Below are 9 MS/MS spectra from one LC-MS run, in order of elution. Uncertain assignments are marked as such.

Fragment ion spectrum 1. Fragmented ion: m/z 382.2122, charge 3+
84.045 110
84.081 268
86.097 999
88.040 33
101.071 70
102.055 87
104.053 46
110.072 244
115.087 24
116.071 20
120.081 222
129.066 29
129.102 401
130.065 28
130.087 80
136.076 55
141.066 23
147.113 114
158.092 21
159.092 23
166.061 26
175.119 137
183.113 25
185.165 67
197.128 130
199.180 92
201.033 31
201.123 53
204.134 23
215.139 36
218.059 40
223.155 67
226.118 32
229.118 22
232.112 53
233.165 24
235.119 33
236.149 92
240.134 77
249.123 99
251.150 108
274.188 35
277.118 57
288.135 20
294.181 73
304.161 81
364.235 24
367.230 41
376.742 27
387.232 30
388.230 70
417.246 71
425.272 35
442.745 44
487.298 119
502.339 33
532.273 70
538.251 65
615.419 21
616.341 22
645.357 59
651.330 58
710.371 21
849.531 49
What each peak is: y1 +R = 175.119 | y2 +E = 304.161 | y3 +I = 417.246 | y4 +D = 532.273 | y5 +L = 645.357 | y6++ +K = 387.232 | y1-NH3 = 158.092 | y7-H2O++ = 442.745 | b6-H2O = 710.371 | a1 = 102.055 | a2 = 215.139 | imm E-H2O = 84.045 | imm K-NH3 = 84.081 | imm L/I = 86.097 | imm D = 88.040
Ranked matches: {"ELEKLDIER": 0.95}
Calculated mass: 1143.6136 Da
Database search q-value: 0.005

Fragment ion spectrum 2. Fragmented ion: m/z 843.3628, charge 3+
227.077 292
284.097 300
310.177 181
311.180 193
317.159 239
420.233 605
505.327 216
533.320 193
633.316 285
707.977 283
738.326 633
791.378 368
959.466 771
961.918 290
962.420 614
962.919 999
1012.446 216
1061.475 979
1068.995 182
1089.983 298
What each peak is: none
Ranked matches: no confident match

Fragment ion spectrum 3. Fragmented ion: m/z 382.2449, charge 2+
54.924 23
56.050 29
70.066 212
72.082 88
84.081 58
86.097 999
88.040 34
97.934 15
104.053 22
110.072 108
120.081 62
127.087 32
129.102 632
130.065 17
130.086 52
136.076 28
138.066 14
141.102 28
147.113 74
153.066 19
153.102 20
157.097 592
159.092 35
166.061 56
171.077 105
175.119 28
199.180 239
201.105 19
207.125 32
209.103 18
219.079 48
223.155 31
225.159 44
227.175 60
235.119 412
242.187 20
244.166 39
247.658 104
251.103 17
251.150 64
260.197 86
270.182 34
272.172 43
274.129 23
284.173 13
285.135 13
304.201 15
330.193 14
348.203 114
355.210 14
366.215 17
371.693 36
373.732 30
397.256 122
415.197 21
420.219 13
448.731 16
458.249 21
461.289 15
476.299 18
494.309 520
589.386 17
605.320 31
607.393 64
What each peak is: none
Ranked matches: unknown

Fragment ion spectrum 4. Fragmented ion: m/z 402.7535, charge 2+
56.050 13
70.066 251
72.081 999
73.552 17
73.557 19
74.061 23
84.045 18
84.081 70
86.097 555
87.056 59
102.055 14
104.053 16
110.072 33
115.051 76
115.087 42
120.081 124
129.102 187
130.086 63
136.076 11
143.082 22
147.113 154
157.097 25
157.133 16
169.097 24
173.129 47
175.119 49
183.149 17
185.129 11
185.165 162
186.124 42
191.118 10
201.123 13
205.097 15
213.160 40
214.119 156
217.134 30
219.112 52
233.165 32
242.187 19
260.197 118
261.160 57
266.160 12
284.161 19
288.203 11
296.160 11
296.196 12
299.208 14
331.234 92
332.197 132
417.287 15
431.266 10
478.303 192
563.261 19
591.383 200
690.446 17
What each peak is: y1 +K = 147.113 | y3 +LA = 331.234 | y4 +F = 478.303 | y5 +L = 591.383 | y5++ = 296.196 | b2 +NV = 214.119 | y1-H2O = 129.102 | y1-NH3 = 130.086 | y2-NH3 = 201.123 | a1 = 87.056 | a2 = 186.124 | a3 = 299.208 | LA-CO internal = 157.133 | LA internal = 185.129 | VL-CO internal = 185.165 | VL internal = 213.160 | LF-CO internal = 233.165 | LF internal = 261.160 | FLA internal = 332.197 | imm V = 72.081 | imm K-NH3 = 84.081 | imm L/I = 86.097 | imm F = 120.081
Ranked matches: {"NVLFLAK": 0.50, "NLVFLAK": 0.10}
These differ by one swap of neighbours.

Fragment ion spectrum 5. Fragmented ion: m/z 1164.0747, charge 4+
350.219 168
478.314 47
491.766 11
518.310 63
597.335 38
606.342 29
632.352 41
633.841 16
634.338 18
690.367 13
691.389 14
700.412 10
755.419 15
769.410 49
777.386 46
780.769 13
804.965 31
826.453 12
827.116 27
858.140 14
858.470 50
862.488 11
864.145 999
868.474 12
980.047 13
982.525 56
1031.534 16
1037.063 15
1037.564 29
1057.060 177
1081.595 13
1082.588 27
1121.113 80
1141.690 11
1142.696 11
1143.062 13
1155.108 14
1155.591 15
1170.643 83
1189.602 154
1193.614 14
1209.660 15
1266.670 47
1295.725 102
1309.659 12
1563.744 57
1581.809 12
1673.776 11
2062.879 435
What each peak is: none
Ranked matches: none found

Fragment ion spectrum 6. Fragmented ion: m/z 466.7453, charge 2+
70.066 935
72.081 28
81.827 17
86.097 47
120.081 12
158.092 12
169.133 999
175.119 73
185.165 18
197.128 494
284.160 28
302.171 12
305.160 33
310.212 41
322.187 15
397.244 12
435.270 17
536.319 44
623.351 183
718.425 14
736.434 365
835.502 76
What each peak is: none
Ranked matches: no peptide assigned

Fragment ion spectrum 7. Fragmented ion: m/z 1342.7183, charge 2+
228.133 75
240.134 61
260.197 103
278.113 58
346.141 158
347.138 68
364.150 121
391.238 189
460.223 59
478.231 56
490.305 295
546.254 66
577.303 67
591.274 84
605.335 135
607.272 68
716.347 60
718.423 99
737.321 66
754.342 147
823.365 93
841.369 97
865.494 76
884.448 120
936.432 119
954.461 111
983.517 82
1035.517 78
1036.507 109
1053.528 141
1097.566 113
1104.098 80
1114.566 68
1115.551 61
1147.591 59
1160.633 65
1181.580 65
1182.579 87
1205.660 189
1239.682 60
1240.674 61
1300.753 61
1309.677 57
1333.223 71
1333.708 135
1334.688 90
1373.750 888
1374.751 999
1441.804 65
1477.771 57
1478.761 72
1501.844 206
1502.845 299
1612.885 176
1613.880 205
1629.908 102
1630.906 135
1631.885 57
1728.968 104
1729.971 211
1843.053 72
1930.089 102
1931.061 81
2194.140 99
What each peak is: none
Ranked matches: no peptide assigned

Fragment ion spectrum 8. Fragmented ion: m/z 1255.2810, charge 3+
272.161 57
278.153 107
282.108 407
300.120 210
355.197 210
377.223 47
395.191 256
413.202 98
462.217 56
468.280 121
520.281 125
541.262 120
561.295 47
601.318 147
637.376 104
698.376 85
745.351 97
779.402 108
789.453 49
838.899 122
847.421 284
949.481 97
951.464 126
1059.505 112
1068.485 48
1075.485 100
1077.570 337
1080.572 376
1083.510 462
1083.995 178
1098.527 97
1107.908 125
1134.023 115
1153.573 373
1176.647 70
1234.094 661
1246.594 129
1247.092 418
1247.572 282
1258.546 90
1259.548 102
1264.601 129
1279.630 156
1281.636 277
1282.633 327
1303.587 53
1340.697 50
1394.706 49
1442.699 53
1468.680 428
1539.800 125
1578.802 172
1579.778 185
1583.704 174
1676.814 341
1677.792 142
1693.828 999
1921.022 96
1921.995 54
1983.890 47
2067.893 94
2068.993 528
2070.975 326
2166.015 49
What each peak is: none
Ranked matches: none found

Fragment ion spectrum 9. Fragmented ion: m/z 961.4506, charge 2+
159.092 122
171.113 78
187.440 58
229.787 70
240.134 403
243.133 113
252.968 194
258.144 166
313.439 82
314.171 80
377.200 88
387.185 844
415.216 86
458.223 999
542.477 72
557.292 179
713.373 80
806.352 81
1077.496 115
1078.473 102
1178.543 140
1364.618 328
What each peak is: none
Ranked matches: no confident match

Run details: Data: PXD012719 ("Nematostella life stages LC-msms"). Derived from Nematostella vectensis. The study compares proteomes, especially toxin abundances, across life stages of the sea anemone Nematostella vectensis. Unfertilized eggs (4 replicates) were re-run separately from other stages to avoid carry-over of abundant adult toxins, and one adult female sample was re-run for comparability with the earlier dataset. The protein sample was treated with trypsin for digestion. These are HCD spectra acquired on Q Exactive.